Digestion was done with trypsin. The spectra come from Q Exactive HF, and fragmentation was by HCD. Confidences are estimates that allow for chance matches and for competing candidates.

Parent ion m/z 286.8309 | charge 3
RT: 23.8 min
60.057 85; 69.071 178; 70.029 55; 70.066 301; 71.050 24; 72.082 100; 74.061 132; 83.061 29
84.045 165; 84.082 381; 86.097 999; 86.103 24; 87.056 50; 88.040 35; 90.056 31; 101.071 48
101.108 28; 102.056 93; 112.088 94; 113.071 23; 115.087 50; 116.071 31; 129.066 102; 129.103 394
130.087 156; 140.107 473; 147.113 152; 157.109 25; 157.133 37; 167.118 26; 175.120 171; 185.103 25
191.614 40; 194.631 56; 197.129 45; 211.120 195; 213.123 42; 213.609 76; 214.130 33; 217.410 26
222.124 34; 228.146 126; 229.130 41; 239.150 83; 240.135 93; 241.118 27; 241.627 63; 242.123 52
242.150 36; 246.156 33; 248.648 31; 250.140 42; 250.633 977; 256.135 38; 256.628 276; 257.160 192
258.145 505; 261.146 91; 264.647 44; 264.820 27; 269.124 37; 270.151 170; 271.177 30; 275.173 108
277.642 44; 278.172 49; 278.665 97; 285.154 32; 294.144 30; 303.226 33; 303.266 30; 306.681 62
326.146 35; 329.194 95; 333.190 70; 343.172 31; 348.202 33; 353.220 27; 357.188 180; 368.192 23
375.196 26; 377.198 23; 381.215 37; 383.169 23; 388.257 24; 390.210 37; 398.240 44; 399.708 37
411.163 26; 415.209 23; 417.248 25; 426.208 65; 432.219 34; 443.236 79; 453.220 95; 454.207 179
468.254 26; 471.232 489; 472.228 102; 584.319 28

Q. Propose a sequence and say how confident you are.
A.
  ARENIQK	high

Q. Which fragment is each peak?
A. 74.06 -> y1++; 84.05 -> E-H2O immonium; 84.08 -> K-NH3 immonium; 86.10 -> L/I immonium; 87.06 -> N immonium; 101.07 -> Q immonium; 101.11 -> K immonium; 102.06 -> E immonium; 112.09 -> R-NH3 immonium; 129.10 -> y1-H2O; 130.09 -> y1-NH3; 147.11 -> y1; 194.63 -> y3++; 211.12 -> b2-NH3; 228.15 -> b2; 257.16 -> y2-H2O; 258.15 -> y2-NH3; 275.17 -> y2; 329.19 -> a3; 357.19 -> b3; 388.26 -> y3; 443.24 -> a4; 453.22 -> b4-H2O; 454.21 -> b4-NH3; 471.23 -> b4; 584.32 -> b5

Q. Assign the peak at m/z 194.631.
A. That peak, m/z 194.631, is y3++: the last 3 residues (IQK), charge 2+.

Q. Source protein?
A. Elongation factor 1-delta (EEF1D, P29692), residues 53 to 59.